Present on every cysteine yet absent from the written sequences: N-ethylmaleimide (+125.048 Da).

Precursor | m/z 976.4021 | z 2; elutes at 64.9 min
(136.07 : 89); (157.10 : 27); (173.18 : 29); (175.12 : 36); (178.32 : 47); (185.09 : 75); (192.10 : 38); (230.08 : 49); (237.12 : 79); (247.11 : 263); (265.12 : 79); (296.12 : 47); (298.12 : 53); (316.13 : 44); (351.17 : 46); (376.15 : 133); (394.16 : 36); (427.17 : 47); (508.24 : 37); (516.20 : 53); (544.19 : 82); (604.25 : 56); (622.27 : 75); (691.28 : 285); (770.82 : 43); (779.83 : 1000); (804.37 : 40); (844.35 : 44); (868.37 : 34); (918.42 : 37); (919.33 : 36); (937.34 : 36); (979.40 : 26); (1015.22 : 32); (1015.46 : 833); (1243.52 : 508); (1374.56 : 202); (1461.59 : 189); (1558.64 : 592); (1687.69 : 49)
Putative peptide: YTEPSMCPNISCSNR (almost certain)
Modified residues: only the fixed ones
Elemental formula: C80H122N22O29S3
Theoretical neutral mass: 1950.7910 Da
Error: -0.7 ppm
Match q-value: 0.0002
Precursor neutral mass: 1950.790 Da
Peak assignments: 136.07 (imm Y), 157.10 (PS-CO internal), 175.12 (y1), 185.09 (PS internal), 237.12 (a2), 247.11 (b2-H2O), 265.12 (b2), 298.12 (PSM-H2O internal), 316.13 (PSM internal), 376.15 (b3-H2O), 394.16 (b3), 508.24 (y8 2+), 544.19 (PSMC internal), 604.25 (y4), 622.27 (y9 2+), 691.28 (y5), 770.82 (y12-H2O 2+), 779.83 (y12 2+), 804.37 (y6), 844.35 (y13 2+), 918.42 (y7), 919.33 (b7-H2O), 937.34 (b7), 1015.46 (y8), 1243.52 (y9), 1374.56 (y10), 1461.59 (y11), 1558.64 (y12), 1687.69 (y13)

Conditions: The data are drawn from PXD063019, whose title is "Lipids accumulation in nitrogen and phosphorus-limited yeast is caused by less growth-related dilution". The study covers Yarrowia lipolytica and Rhodotorula toruloides. Digestion enzyme: trypsin. The fragmentation method was HCD.